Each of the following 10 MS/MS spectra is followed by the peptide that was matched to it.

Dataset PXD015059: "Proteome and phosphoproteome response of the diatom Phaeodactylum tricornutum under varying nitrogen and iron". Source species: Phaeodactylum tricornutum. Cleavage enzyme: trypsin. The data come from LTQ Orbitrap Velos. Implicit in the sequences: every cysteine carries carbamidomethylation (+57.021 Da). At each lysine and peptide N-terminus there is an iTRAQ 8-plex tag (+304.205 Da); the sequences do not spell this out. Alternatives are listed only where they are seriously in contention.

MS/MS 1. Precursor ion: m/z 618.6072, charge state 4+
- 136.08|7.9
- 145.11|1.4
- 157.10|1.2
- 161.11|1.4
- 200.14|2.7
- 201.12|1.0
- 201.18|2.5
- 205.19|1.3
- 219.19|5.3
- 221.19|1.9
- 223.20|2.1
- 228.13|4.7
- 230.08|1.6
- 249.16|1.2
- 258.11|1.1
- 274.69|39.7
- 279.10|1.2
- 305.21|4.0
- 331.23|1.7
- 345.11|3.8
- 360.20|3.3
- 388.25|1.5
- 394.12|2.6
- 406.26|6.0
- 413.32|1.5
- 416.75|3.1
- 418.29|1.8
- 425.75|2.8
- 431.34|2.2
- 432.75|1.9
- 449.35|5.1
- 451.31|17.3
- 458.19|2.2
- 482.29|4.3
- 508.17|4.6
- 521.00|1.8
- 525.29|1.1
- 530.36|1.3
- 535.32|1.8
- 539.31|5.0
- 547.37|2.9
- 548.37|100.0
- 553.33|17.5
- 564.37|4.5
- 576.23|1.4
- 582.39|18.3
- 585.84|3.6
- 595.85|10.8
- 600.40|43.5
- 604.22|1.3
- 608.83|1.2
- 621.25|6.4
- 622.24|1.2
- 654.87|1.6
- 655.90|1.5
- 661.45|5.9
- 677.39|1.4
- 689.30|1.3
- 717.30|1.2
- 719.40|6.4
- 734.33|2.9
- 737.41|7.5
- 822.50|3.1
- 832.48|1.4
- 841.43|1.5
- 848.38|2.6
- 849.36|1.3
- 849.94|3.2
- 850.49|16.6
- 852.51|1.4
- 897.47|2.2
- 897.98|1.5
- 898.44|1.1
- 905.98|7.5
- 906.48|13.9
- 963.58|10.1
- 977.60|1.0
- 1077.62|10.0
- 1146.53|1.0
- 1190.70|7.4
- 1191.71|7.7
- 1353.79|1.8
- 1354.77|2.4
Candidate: TFPSLLNLYDDNLLPK 99%
PTMs: only the fixed ones; Molecular formula: C101[13C]14H183N25[15N]2O32; Precursor mass error: +2.6 ppm; From protein: glucose-6-phosphate dehydrogenase (NADP(+)) (PTTT1_LOCUS6540, A0A8J9SF51); Taxon: Phaeodactylum tricornutum
Explained peaks: imm. Y = 136.08 | LN-CO internal = 200.14 | SL internal = 201.12 | LN internal = 228.13 | DN internal = 230.08 | y2²⁺ = 274.69 | YD internal = 279.10 | tag ion = 305.21 | y3²⁺ = 331.23 | DDN internal = 345.11 | YDD internal = 394.12 | b1 = 406.26 | y1 = 451.31 | YDDN internal = 508.17 | y2-H2O = 530.36 | b2-H2O = 535.32 | y2 = 548.37 | b2 = 553.33 | y3 = 661.45 | b4-H2O = 719.40 | b4 = 737.41 | a5 = 822.50 | b5-H2O = 832.48 | b5 = 850.49 | b6 = 963.58 | b7 = 1077.62 | b8 = 1190.70 | b8 13C = 1191.71

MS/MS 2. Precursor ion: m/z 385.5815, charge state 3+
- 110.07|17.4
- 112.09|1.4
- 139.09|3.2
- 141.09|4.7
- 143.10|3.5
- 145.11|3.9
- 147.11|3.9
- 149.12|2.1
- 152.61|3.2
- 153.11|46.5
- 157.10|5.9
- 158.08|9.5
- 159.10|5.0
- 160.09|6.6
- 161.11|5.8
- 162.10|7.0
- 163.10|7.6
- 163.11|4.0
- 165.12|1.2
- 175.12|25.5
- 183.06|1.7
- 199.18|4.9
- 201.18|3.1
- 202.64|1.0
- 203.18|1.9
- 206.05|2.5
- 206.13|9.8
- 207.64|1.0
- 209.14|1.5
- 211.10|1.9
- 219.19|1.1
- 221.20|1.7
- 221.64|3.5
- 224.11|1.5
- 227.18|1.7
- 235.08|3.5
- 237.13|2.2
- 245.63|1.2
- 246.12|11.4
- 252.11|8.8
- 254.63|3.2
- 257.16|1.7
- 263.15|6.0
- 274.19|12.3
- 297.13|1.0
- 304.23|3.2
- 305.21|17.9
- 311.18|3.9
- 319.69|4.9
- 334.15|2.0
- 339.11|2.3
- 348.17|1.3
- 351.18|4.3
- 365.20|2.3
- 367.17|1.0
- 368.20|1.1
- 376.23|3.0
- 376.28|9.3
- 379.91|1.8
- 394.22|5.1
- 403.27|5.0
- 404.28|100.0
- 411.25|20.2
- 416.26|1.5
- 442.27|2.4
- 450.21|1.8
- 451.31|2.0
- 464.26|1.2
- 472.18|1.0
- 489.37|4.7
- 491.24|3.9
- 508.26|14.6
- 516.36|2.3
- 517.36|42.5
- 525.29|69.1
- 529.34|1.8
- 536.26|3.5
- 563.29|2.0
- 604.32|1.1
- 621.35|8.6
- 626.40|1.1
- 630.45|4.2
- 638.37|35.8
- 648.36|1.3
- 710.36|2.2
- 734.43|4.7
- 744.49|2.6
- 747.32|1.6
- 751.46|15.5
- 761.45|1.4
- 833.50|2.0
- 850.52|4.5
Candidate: VLINHVR 99%
PTMs: only the fixed ones; Molecular formula: C45[13C]7H91N16[15N]O12; Precursor mass error: -1.0 ppm; From protein: Proteasome subunit alpha type (PHATRDRAFT_19004, B7FU90); Taxon: Phaeodactylum tricornutum
Explained peaks: imm. H = 110.07 | imm. R-NH3 = 112.09 | y1 = 175.12 | LI-CO internal = 199.18 | y3²⁺ = 206.13 | HV-CO internal = 209.14 | NH-CO internal = 224.11 | LI internal = 227.18 | HV internal = 237.13 | NH internal = 252.11 | y4-NH3²⁺ = 254.63 | y2-NH3 = 257.16 | y4²⁺ = 263.15 | y2 = 274.19 | y5-NH3²⁺ = 311.18 | y5²⁺ = 319.69 | NHV internal = 351.18 | INH internal = 365.20 | y6²⁺ = 376.23 | a1 = 376.28 | p-NH3³⁺ = 379.91 | y3-NH3 = 394.22 | b1 = 404.28 | y3 = 411.25 | INHV internal = 464.26 | a2 = 489.37 | y4-NH3 = 508.26 | b2 = 517.36 | y4 = 525.29 | y5-NH3 = 621.35 | b3 = 630.45 | y5 = 638.37 | y6-NH3 = 734.43 | b4 = 744.49 | y6 = 751.46

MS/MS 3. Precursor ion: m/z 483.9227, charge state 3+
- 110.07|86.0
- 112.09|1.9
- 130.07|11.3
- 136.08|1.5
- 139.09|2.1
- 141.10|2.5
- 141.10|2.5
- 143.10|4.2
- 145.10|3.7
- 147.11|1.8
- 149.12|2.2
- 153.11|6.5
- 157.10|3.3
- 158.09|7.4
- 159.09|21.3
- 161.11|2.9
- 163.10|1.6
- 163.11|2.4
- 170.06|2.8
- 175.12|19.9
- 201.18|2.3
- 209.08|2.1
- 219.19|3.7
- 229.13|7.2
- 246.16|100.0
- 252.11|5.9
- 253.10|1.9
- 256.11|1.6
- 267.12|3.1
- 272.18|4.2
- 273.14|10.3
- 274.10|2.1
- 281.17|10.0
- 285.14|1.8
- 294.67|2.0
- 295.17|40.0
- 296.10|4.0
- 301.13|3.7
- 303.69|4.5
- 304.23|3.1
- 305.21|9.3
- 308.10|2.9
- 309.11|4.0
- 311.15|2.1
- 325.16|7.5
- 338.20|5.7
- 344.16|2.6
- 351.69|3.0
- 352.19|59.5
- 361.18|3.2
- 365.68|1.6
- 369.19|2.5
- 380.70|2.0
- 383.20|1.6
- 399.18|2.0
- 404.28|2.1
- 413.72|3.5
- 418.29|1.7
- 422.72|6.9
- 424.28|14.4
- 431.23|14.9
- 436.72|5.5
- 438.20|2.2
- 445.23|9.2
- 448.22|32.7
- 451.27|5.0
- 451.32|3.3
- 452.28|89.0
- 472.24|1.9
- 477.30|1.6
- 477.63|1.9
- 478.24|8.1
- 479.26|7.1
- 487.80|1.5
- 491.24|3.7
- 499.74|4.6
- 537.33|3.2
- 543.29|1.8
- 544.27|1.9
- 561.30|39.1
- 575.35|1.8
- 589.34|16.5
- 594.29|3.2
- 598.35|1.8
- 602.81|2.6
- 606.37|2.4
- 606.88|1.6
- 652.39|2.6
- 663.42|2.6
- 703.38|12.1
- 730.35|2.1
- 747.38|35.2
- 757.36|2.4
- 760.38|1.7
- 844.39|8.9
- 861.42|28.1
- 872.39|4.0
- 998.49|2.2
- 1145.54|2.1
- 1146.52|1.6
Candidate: FHNWLSDAR 99%
PTMs: only the fixed ones; Molecular formula: C59[13C]7H96N19[15N]O17; Precursor mass error: -0.3 ppm; From protein: isoleucine--tRNA ligase (PTTT1_LOCUS22731, A0A8J9X4S7); Taxon: Phaeodactylum tricornutum
Explained peaks: imm. H = 110.07 | imm. R-NH3 = 112.09 | y1-NH3 = 158.09 | imm. W = 159.09 | y1 = 175.12 | y2-NH3 = 229.13 | y2 = 246.16 | HN internal = 252.11 | NW-CO internal = 273.14 | SDA internal = 274.10 | b2²⁺ = 295.17 | NW internal = 301.13 | tag ion = 305.21 | y3-NH3 = 344.16 | b3²⁺ = 352.19 | y3 = 361.18 | y6-NH3²⁺ = 365.68 | a1 = 424.28 | b4-NH3²⁺ = 436.72 | b4²⁺ = 445.23 | y4 = 448.22 | b1 = 452.28 | p-NH3³⁺ = 478.24 | y8-NH3²⁺ = 491.24 | y8²⁺ = 499.74 | y5-H2O = 543.29 | y5-NH3 = 544.27 | y5 = 561.30 | b2 = 589.34 | b7-NH3²⁺ = 594.29 | b7²⁺ = 602.81 | b3 = 703.38 | y6-NH3 = 730.35 | y6 = 747.38 | y7-NH3 = 844.39 | y7 = 861.42 | y8 = 998.49

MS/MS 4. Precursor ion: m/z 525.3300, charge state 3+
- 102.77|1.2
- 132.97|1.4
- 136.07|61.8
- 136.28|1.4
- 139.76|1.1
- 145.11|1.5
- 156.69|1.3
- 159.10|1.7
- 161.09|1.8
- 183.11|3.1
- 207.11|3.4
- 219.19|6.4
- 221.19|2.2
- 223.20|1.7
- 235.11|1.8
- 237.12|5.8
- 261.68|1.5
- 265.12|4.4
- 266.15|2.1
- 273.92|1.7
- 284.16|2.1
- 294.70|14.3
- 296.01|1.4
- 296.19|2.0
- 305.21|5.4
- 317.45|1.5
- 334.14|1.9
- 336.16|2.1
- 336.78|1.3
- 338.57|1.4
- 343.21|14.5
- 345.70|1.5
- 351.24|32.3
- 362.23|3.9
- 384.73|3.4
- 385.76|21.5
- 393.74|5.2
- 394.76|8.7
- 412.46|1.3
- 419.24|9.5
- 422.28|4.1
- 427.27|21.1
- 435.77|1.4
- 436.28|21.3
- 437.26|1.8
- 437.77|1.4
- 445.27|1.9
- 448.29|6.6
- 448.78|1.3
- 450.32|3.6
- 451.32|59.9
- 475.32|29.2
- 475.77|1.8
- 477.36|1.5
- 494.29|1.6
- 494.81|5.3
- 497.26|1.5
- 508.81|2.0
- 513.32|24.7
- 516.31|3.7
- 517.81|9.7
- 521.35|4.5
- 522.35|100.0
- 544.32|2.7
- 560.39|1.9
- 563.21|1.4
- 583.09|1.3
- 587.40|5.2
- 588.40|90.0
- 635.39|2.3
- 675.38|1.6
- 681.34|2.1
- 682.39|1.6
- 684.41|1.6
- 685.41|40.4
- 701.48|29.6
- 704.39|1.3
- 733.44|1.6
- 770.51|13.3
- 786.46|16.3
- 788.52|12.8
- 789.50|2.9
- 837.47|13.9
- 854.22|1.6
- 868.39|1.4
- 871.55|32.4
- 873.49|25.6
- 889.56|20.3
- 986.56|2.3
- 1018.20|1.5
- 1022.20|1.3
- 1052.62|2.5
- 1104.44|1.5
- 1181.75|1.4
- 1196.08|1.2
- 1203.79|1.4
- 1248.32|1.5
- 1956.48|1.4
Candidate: GILISTYAK 99%
PTMs: only the fixed ones; Molecular formula: C59[13C]14H124N16[15N]2O19; Precursor mass error: -1.2 ppm; From protein: AP-2 complex subunit alpha (AP1alpha, B7FY75); Taxon: Phaeodactylum tricornutum
Explained peaks: imm. Y = 136.07 | YA-CO internal = 207.11 | YA internal = 235.11 | TY-CO internal = 237.12 | y2²⁺ = 261.68 | TY internal = 265.12 | tag ion = 305.21 | y3²⁺ = 343.21 | b1 = 362.23 | y4-H2O²⁺ = 384.73 | y4²⁺ = 393.74 | y5²⁺ = 437.26 | y1 = 451.32 | b2 = 475.32 | y2 = 522.35 | b3 = 588.40 | y3 = 685.41 | b4 = 701.48 | b5-H2O = 770.51 | y4 = 786.46 | b5 = 788.52 | b6-H2O = 871.55 | y5 = 873.49 | b6 = 889.56 | b7 = 1052.62

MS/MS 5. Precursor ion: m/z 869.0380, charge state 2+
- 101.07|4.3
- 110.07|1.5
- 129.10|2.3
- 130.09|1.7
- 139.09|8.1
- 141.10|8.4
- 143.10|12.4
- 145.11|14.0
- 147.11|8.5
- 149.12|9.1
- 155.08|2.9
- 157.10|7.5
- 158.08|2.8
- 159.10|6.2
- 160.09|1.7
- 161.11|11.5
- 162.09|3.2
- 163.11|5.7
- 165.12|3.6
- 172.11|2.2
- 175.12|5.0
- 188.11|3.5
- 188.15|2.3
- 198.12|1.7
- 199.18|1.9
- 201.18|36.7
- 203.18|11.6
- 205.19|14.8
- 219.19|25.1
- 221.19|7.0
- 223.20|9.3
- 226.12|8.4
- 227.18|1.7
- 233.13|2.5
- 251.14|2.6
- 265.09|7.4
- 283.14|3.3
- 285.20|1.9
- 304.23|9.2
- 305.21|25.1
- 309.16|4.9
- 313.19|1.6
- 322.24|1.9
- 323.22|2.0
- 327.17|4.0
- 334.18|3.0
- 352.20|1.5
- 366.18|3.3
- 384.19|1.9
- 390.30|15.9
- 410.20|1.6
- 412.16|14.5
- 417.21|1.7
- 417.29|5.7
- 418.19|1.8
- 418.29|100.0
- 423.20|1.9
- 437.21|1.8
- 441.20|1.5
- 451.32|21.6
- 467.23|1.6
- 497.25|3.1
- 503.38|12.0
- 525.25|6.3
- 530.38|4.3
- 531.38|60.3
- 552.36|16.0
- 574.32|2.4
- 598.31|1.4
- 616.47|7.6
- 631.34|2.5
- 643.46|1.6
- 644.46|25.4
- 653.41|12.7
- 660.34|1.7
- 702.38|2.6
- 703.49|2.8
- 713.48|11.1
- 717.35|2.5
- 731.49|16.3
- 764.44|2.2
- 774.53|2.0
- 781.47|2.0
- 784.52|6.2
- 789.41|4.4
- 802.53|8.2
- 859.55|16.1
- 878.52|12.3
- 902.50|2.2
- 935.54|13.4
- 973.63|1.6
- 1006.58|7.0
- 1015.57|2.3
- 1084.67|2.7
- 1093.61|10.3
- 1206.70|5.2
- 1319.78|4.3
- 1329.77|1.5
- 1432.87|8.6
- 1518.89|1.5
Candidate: LLLSAGPQTTK 99%
PTMs: only the fixed ones; Molecular formula: C64[13C]14H137N19[15N]2O22; Precursor mass error: -2.5 ppm; From protein: NAD(P) transhydrogenase, mitochondrial (PHATRDRAFT_23552, B7GC36); Taxon: Phaeodactylum tricornutum
Explained peaks: imm. Q = 101.07 | GP internal = 155.08 | PQ-CO internal = 198.12 | LL-CO internal = 199.18 | PQ internal = 226.12 | LL internal = 227.18 | GPQ internal = 283.14 | tag ion = 305.21 | a1 = 390.30 | b1 = 418.29 | y1 = 451.32 | a2 = 503.38 | b2 = 531.38 | y2 = 552.36 | a3 = 616.47 | b3 = 644.46 | y3 = 653.41 | b4-H2O = 713.48 | b4 = 731.49 | y4-NH3 = 764.44 | a5 = 774.53 | y4 = 781.47 | b5-H2O = 784.52 | b5 = 802.53 | b6 = 859.55 | y5 = 878.52 | y6 = 935.54 | y7 = 1006.58 | b8 = 1084.67 | y8 = 1093.61 | y9 = 1206.70 | y10 = 1319.78

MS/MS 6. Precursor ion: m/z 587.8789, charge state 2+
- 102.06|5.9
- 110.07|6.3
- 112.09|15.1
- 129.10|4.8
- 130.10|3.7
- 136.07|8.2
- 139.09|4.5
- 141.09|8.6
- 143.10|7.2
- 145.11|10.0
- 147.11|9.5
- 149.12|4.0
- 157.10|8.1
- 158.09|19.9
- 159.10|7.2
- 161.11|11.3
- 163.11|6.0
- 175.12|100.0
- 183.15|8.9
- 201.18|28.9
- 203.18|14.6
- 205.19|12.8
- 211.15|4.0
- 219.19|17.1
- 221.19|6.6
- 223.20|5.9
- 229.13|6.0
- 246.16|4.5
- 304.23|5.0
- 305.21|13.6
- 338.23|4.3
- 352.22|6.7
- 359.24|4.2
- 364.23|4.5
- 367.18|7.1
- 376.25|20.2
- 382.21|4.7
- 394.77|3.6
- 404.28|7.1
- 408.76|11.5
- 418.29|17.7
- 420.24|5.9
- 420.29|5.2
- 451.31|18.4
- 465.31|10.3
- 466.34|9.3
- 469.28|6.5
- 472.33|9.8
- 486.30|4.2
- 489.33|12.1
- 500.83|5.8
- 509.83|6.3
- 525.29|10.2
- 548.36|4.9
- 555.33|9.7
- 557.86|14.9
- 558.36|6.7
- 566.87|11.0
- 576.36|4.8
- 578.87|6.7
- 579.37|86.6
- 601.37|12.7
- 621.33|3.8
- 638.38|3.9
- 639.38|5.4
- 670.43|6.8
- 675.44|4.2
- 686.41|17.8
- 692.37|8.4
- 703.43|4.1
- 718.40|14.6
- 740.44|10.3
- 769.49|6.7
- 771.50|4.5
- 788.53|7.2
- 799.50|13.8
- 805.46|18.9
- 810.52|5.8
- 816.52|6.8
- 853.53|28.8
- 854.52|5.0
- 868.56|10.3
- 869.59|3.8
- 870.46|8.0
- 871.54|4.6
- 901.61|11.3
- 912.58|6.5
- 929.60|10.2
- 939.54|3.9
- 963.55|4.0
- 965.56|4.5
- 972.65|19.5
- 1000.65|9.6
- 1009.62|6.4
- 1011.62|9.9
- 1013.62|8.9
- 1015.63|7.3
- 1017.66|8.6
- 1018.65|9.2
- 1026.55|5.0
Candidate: IRELLAR 98%
PTMs: only the fixed ones; Molecular formula: C45[13C]7H95N16[15N]O13; Precursor mass error: -5.8 ppm; From protein: Translation initiation factor beta propellor-like domain-containing protein (PTTT1_LOCUS53454, A0A8J9X8R0); Taxon: Phaeodactylum tricornutum
Explained peaks: imm. E = 102.06 | imm. R-NH3 = 112.09 | y1-NH3 = 158.09 | y1 = 175.12 | y2-NH3 = 229.13 | y2 = 246.16 | tag ion = 305.21 | y3 = 359.24 | b4²⁺ = 408.76 | b1 = 418.29 | b5²⁺ = 465.31 | y4 = 472.33 | b6²⁺ = 500.83 | p-H2O²⁺ = 578.87 | p-NH3²⁺ = 579.37 | y5 = 601.37 | a3 = 675.44 | b3-NH3 = 686.41 | b3 = 703.43 | y6-NH3 = 740.44 | a4 = 788.53 | b4-NH3 = 799.50 | b4 = 816.52 | a5 = 901.61 | b5-NH3 = 912.58 | b5 = 929.60 | a6 = 972.65 | b6 = 1000.65

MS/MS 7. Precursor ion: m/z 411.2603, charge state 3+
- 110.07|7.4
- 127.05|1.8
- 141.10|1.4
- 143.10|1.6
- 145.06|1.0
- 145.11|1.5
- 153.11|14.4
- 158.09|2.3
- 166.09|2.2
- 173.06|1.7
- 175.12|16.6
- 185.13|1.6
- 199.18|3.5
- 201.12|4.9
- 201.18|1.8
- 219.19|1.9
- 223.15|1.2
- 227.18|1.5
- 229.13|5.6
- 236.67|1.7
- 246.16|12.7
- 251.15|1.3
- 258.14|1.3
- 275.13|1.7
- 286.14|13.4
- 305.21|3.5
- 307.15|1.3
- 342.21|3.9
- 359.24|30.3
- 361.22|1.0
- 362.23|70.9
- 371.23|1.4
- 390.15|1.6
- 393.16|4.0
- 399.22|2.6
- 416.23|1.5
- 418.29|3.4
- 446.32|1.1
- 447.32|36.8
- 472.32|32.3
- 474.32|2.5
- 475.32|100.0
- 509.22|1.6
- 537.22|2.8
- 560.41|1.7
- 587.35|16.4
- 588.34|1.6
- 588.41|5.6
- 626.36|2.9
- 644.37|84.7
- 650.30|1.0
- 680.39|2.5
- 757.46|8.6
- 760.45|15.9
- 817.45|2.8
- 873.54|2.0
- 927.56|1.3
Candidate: GLIGDIIAR 99%
PTMs: only the fixed ones; Molecular formula: C48[13C]7H98N15[15N]O15; Precursor mass error: -1.0 ppm; From protein: Nucleoside diphosphate kinase (PTTT1_LOCUS5906, A0A8J9X075); Taxon: Phaeodactylum tricornutum
Explained peaks: GD-CO internal = 145.06 | y1-NH3 = 158.09 | GD internal = 173.06 | y1 = 175.12 | IA internal = 185.13 | LI-CO internal = 199.18 | LI internal = 227.18 | y2-NH3 = 229.13 | y4²⁺ = 236.67 | y2 = 246.16 | IGD internal = 286.14 | y3-NH3 = 342.21 | y3 = 359.24 | b1 = 362.23 | LIGD internal = 399.22 | a2 = 447.32 | y4 = 472.32 | b2 = 475.32 | a3 = 560.41 | y5 = 587.35 | b3 = 588.41 | y6-H2O = 626.36 | y6 = 644.37 | y7 = 757.46 | b5 = 760.45 | b6 = 873.54

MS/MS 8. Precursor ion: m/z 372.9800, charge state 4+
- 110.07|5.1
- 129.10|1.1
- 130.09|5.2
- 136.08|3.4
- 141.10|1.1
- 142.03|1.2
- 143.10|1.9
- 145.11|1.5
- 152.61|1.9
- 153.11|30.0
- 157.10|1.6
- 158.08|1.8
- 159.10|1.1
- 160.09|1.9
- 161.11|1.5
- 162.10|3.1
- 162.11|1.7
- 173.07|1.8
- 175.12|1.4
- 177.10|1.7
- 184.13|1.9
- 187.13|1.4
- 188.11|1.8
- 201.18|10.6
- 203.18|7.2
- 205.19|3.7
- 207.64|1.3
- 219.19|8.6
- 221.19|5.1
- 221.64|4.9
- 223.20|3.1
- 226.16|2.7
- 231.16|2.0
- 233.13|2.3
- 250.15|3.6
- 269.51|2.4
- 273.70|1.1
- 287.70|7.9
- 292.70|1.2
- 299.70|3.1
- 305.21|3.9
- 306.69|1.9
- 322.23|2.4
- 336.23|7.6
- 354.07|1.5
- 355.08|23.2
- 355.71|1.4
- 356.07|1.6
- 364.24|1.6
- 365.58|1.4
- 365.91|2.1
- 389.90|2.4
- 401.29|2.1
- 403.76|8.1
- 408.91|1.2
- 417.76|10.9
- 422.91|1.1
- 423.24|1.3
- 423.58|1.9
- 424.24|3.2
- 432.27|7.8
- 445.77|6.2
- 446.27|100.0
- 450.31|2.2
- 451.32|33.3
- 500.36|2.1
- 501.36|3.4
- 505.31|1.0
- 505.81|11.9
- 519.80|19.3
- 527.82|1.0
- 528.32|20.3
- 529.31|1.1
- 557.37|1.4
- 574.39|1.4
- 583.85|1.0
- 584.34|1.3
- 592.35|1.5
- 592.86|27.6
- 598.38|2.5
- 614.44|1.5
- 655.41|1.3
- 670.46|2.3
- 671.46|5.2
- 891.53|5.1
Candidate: RIPYGFK 90%
PTMs: only the fixed ones; Molecular formula: C57[13C]14H113N17[15N]2O15; Precursor mass error: -11.1 ppm; From protein: DNA-directed RNA polymerase (RPB1, B2KXL6); Taxon: Phaeodactylum tricornutum
Explained peaks: imm. Y = 136.08 | y1²⁺ = 226.16 | b1²⁺ = 231.16 | b2²⁺ = 287.70 | y2²⁺ = 299.70 | tag ion = 305.21 | b3²⁺ = 336.23 | b4²⁺ = 417.76 | b5²⁺ = 446.27 | y1 = 451.32 | b6²⁺ = 519.80 | b2-NH3 = 557.37 | b2 = 574.39 | y2 = 598.38 | y3 = 655.41 | b5 = 891.53

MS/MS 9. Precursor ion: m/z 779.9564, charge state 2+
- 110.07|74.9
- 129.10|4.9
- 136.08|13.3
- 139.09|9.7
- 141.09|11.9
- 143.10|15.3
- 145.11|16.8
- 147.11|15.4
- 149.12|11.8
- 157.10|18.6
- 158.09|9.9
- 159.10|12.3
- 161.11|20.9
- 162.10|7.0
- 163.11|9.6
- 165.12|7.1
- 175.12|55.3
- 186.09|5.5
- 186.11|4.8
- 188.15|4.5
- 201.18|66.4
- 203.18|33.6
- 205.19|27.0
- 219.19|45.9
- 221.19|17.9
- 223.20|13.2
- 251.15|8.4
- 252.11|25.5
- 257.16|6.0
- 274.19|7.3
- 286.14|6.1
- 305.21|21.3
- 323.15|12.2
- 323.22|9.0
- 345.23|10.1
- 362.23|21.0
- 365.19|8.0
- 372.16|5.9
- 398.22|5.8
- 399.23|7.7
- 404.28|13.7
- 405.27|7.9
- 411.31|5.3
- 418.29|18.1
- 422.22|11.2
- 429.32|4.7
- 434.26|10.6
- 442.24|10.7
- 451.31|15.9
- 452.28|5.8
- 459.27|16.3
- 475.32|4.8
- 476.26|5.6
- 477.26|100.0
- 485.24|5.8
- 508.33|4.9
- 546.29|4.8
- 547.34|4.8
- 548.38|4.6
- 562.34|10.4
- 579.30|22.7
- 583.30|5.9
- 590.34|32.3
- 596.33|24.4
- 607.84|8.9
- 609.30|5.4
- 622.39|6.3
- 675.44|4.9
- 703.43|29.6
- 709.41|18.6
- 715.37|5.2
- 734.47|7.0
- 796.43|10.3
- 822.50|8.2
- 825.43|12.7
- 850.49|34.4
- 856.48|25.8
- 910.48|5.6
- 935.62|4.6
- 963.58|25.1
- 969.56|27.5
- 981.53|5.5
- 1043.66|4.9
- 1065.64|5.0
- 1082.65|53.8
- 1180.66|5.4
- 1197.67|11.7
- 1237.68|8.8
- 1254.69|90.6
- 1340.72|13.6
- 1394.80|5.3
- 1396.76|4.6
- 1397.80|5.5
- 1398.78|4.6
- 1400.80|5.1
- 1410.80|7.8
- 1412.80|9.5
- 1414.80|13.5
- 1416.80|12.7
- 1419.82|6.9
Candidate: GDILFLHNAVR 99%
PTMs: only the fixed ones; Molecular formula: C64[13C]7H115N20[15N]O18; Precursor mass error: +3.1 ppm; From protein: Signal peptidase complex catalytic subunit SEC11 (PTTT1_LOCUS17220, A0A8J9S4E1); Taxon: Phaeodactylum tricornutum
Explained peaks: imm. H = 110.07 | y1-NH3 = 158.09 | y1 = 175.12 | NA internal = 186.09 | LH internal = 251.15 | HN internal = 252.11 | y2-NH3 = 257.16 | y2 = 274.19 | HNA internal = 323.15 | y3 = 345.23 | b1 = 362.23 | LHN internal = 365.19 | FLH internal = 398.22 | HNAV internal = 422.22 | y4-NH3 = 442.24 | y4 = 459.27 | b2 = 477.26 | a3 = 562.34 | y5-NH3 = 579.30 | b3 = 590.34 | y5 = 596.33 | b8²⁺ = 607.84 | b4 = 703.43 | y6 = 709.41 | a5 = 822.50 | b5 = 850.49 | y7 = 856.48 | b6 = 963.58 | y8 = 969.56 | y9 = 1082.65 | y10-NH3 = 1180.66 | y10 = 1197.67

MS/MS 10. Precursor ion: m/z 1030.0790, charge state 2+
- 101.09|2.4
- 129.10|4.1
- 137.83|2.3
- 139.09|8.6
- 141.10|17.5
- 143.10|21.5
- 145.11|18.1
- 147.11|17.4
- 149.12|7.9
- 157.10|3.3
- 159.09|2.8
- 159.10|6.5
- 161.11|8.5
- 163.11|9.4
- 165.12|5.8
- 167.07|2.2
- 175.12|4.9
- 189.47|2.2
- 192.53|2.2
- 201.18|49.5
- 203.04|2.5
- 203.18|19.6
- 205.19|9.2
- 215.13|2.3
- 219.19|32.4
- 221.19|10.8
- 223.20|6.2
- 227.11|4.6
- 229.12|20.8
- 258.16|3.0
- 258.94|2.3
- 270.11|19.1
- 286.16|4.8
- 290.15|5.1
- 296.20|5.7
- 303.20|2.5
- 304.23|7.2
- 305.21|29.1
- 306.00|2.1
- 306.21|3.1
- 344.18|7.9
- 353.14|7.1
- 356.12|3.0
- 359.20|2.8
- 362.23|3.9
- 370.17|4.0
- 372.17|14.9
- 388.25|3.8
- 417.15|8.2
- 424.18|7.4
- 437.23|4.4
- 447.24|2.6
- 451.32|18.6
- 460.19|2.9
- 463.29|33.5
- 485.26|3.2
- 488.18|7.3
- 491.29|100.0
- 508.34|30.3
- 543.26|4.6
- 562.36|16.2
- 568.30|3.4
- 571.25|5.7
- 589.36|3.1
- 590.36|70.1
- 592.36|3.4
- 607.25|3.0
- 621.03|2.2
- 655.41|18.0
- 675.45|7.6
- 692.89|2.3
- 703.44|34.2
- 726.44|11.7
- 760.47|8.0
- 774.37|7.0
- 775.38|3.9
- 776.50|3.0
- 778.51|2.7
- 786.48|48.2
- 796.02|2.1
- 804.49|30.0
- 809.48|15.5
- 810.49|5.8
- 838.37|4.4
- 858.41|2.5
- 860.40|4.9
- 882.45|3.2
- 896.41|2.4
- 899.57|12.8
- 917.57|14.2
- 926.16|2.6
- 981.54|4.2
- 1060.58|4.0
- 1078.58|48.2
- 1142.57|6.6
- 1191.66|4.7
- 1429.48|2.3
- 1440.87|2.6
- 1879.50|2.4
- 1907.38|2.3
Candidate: WVLTIPGDM[Oxidation]AFGK 99%
PTMs: oxidation on M9; Molecular formula: C82[13C]14H151N21[15N]2O24S; Precursor mass error: +0.1 ppm; From protein: peptidylprolyl isomerase (PHATRDRAFT_12411, B7FZL3); Taxon: Phaeodactylum tricornutum
Explained peaks: imm. W = 159.09 | PGD internal = 270.11 | tag ion = 305.21 | y1 = 451.32 | a1 = 463.29 | PGDM[Oxidation]A internal = 488.18 | b1 = 491.29 | y2 = 508.34 | a2 = 562.36 | b2 = 590.36 | y3 = 655.41 | a3 = 675.45 | b3 = 703.44 | y4 = 726.44 | b4-H2O = 786.48 | b4 = 804.49 | y5-CH4SO = 809.48 | b5-H2O = 899.57 | b5 = 917.57 | y8-CH4SO = 1078.58 | y8 = 1142.57 | y9-CH4SO = 1191.66